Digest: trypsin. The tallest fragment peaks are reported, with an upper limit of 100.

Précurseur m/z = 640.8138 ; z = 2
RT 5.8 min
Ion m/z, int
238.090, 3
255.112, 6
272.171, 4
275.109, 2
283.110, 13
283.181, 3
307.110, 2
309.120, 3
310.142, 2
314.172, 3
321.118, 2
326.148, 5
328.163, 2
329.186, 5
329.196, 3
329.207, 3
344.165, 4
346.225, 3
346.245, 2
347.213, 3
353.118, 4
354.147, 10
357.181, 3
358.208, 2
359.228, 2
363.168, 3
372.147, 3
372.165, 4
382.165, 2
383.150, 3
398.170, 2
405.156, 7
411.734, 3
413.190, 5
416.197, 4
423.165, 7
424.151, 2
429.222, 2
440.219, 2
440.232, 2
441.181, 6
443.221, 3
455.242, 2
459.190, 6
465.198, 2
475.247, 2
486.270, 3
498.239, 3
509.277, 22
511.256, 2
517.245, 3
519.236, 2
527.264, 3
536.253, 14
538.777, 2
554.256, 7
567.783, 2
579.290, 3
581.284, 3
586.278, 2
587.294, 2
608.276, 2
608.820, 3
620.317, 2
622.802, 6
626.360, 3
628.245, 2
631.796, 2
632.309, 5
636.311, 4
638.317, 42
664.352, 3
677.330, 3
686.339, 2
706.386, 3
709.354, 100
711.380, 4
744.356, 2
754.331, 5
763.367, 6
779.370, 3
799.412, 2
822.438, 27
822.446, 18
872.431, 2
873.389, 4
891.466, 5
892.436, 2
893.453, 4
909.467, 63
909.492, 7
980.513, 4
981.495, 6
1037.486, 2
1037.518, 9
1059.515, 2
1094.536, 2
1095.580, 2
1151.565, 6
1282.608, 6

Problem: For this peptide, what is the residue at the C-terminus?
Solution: Lysine (K)

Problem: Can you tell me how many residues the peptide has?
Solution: 13 amino acid residues.

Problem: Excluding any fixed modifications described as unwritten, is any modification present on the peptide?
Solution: No modification to report.

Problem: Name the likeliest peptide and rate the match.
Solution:
1) EGGGASLAEYQAK: 99%

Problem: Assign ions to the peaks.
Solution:
int. LAE 314.172
y3-NH3+ 329.186
b5-H2O+ 354.147
int. YQA 363.168
b5+ 372.147
b6-H2O+ 441.181
y8++ 455.242
b6+ 459.190
y4+ 509.277
y11-H2O++ 538.777
b7-H2O+ 554.256
y12-NH3++ 567.783
parent-H2O++ 631.796
parent-NH3++ 632.309
y5+ 638.317
y6+ 709.354
b9-H2O+ 754.331
y7+ 822.438
y8-H2O+ 891.466
y8-NH3+ 892.436
y8+ 909.467
y9+ 980.513
y10+ 1037.518
y11+ 1094.536
y12+ 1151.565

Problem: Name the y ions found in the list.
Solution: y4, y5, y6, y7, y8, y9, y10, y11 and y12.